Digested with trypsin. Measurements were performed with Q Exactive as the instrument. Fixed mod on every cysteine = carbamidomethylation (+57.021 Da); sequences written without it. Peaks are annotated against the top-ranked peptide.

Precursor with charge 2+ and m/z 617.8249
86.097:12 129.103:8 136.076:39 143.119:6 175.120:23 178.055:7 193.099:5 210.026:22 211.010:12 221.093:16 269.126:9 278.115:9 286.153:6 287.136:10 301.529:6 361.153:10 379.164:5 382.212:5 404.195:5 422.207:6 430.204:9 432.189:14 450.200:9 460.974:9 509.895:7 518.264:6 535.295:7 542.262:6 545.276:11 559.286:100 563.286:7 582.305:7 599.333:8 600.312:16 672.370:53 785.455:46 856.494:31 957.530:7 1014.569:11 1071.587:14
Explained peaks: 86.097 is immonium L/I, 136.076 is immonium Y, 175.120 is y1, 193.099 is a2, 221.093 is b2, 278.115 is b3, 286.153 is y2-H2O, 287.136 is y2-NH3, 361.153 is b4-H2O, 379.164 is b4, 422.207 is a5, 432.189 is b5-H2O, 450.200 is b5, 542.262 is y5-NH3, 545.276 is b6-H2O, 559.286 is y5, 563.286 is b6, 672.370 is y6, 785.455 is y7, 856.494 is y8, 1014.569 is y10, 1071.587 is y11
Possible sequences: {"YGGTAIIPASER": "50%", "YGGTALIPASER": "50%"}
These differ only by I and L, which have the same mass.